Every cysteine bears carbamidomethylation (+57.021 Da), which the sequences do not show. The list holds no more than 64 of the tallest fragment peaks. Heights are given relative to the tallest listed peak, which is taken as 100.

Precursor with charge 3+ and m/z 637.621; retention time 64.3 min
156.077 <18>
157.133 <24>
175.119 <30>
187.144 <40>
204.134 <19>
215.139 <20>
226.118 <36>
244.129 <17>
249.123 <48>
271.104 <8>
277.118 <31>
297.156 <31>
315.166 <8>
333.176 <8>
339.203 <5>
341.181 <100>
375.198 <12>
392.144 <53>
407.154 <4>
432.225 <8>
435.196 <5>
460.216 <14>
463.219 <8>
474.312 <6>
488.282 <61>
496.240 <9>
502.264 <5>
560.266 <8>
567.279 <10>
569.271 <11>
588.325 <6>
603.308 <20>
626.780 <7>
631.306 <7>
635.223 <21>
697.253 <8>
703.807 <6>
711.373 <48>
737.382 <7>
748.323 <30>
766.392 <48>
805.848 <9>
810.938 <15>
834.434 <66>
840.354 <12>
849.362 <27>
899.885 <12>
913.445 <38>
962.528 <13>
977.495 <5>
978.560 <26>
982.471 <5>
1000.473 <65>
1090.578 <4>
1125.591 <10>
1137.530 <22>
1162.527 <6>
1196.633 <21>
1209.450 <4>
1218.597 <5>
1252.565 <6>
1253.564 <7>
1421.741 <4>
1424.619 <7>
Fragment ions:
  175.12 y1
  375.20 y3
  488.28 y4
  603.31 y5
  913.45 y7
  1000.47 y8
  1137.53 y9
  569.27 y9^2
  1252.57 y10
  626.78 y10^2
  1424.62 y12
  748.32 y13^2
  215.14 b2
  982.47 y8-18
  560.27 y9-18^2
  703.81 y12-18^2
  840.35 y15-17^2
  187.14 a2
  463.22 int. YDLA
  1253.56 y10 13C
Shortlist:
  LTSNAGN[Deamidated]DHSFYDLAER, probability 95%
Modifications: deamidation on N7 | Chemical formula: C81H119N23O31 | Calculated monoisotopic mass: 1909.8442 Da | Cleavages seen: 11 of 16 | From protein: Fibrinogen alpha chain (LOC106578169, A0A1S3N9Y0) | Measured neutral mass: 1909.841 Da | Order not shown by the fragments: L1-T2, S3-N4, G6-N7, F11-Y12, A15-E16

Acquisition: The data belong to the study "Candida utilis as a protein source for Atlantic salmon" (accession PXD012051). Sample species: Salmo salar. The sample: material: blood plasma. Digest: trypsin. MS instrument: Q Exactive.